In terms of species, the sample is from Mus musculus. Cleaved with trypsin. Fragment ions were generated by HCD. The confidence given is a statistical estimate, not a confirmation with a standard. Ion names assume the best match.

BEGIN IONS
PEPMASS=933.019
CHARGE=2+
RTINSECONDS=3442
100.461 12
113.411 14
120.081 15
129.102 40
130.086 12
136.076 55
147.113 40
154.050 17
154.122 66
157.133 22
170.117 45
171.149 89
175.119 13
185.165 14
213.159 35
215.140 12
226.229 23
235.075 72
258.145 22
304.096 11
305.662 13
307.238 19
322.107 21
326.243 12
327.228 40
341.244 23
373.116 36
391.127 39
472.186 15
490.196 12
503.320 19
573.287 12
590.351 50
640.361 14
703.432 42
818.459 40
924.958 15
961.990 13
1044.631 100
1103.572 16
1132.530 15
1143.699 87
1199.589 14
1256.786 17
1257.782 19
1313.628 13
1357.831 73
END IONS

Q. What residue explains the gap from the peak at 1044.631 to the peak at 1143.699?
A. Gap: 99.068 | Match: valine (V) | Residue mass: 99.068

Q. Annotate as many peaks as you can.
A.
  147.113 y1
  503.320 y5
  590.351 y6
  703.432 y7
  818.459 y8
  1044.631 y10
  1143.699 y11
  1256.786 y12
  1357.831 y13
  235.075 b2
  322.107 b3
  129.102 y1-H2O
  130.086 y1-NH3
  304.096 b3-H2O
  391.127 b4-H2O
  490.196 b5-H2O
  185.165 int LV-CO
  213.159 int LV
  215.140 int TL
  258.145 int ISG
  326.243 int LVI
  1257.782 y12 iso1

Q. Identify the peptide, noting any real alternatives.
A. SM(+15.99)SSVTLVILDISGSIVK
P(correct): 0.99

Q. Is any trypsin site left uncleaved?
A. No missed cleavages.